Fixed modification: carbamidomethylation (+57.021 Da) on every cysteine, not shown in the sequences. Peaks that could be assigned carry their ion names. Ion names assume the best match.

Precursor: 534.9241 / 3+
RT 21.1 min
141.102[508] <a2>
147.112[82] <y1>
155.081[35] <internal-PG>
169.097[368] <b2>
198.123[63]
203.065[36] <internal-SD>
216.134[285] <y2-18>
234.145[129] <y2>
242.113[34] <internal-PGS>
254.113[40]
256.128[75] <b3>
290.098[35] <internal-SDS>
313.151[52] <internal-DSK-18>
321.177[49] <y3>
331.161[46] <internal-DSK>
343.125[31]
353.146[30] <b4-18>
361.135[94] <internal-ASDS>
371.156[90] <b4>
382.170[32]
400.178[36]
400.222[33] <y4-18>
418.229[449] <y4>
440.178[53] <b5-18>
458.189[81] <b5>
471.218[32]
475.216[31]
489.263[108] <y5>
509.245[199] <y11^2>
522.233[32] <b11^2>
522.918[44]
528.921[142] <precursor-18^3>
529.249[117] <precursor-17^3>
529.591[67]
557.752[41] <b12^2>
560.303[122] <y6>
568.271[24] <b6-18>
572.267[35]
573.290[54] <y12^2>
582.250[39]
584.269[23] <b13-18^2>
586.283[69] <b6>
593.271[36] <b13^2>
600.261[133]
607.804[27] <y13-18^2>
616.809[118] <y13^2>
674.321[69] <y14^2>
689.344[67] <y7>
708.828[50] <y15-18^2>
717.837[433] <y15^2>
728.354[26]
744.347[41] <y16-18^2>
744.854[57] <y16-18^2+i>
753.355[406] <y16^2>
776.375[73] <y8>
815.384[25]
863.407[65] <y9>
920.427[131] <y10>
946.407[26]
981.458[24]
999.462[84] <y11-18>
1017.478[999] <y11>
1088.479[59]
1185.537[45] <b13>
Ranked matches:
- PASDSKPGSSEAAPSSK (99%)
PTMs: none
Bonds covered: 16 of 16
Source protein: Brain acid soluble protein 1 (BASP1, P80723)
Residues: 168-184
Species: Homo sapiens
Observed mass: 1601.750 Da
Peptide ends: one end was not made by the enzyme
Order not fixed by the main ion series: none

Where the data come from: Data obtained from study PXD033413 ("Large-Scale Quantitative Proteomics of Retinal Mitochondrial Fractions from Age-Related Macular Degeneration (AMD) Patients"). Organism: Homo sapiens. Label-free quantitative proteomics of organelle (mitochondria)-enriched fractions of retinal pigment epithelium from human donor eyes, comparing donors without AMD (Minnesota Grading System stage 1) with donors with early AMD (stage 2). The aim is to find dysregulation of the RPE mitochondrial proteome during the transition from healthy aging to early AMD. Sample details: material: retinal pigment epithelium, organelle-enriched fraction; clinical group: no AMD (Minnesota Grading System stage 1). Cleavage enzyme: trypsin. The mass spectrometer was Orbitrap Fusion Lumos.